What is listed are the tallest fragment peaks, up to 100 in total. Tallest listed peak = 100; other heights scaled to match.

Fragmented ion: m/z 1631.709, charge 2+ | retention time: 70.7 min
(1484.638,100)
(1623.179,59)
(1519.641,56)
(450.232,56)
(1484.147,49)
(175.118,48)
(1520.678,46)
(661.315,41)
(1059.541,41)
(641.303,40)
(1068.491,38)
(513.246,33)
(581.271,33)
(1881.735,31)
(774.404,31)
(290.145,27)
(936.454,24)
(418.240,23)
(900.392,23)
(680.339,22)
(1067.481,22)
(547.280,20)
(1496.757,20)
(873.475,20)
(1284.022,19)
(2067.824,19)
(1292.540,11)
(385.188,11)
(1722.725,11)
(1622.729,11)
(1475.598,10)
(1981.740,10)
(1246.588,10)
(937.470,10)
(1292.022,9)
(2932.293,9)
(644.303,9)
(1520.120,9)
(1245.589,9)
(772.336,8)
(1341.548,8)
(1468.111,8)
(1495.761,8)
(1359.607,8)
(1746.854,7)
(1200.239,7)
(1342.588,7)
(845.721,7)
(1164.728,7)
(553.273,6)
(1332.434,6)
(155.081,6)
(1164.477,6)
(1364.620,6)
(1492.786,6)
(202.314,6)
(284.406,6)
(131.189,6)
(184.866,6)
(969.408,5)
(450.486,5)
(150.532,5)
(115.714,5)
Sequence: (pyro)-QLAPGMVQQMQSVC(cam)SDC(cam)NGEGEVINEKDR
Match confidence: 0.99
Other candidates: -
Molecular formula: C130H212N40O50S4; Calculated monoisotopic mass: 3261.4159 Da; Order not shown by the fragments: Q1-L2, P4-G5, S12-V13, C14-N18, G19-E20, G21-E22
Peaks accounted for:
mz,ion
155.081,int. PG
175.118,y1
290.145,y2
385.188,int. PGMV
418.240,y3
450.232,b5
513.246,int. PGMVQ
547.280,y4
553.273,a6
581.271,b6
641.303,int. PGMVQQ
644.303,y5-NH3
661.315,y5
680.339,b7
774.404,y6
873.475,y7
936.454,b9
1059.541,y9
1067.481,b10
1245.589,y11
1246.588,y11 isotope
1292.022,y22^2
1341.548,y23^2
1342.588,y12-NH3
1364.620,b13-NH3
1475.598,y26-NH3^2
1484.147,y26^2
1484.638,y26^2 isotope
1519.641,y27^2
1622.729,precursor-H2O^2
1623.179,precursor-NH3^2
1881.735,y16
2067.824,y18

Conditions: Sampled organism(s): Homo sapiens. Sample conditions: extract: whole proteome; method: triplex SILAC (light/medium/heavy), basic reversed-phase fractionation, Q Exactive; silac mix: light lenalidomide 1 uM, medium lenalidomide 10 uM, heavy DMSO; fraction: 23. The digestion used trypsin. Dissociation method: HCD.